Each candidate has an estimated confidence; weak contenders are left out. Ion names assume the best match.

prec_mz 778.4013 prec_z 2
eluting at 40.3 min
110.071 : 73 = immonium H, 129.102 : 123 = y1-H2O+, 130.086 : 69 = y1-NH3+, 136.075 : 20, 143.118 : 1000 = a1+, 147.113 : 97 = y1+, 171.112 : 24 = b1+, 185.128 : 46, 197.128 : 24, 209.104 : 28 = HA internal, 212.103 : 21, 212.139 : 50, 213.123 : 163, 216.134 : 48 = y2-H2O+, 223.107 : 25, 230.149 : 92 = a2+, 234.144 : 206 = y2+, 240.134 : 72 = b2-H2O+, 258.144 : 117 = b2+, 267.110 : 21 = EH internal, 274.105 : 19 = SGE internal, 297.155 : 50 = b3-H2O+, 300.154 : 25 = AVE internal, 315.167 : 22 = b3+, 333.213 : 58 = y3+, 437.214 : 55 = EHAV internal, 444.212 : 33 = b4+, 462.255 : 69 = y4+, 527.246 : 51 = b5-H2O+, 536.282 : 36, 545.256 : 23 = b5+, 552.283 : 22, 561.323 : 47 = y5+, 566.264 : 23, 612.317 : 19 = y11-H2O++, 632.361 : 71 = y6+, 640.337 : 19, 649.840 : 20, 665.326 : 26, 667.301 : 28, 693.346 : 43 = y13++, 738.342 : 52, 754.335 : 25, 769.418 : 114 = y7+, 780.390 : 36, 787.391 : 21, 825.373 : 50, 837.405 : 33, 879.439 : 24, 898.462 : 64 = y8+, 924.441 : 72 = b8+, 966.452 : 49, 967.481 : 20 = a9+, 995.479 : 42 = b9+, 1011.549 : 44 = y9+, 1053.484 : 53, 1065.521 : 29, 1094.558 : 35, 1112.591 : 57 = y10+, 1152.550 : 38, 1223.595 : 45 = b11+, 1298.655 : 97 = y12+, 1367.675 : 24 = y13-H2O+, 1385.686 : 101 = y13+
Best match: (+57.02)-LSGETLEHAVEVSK (likely, 80%) or something else (long shot, 20%)

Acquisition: The sample comes from Escherichia coli. Digestion enzyme: trypsin. The fragmentation method was HCD, and the measurements were made on Q Exactive.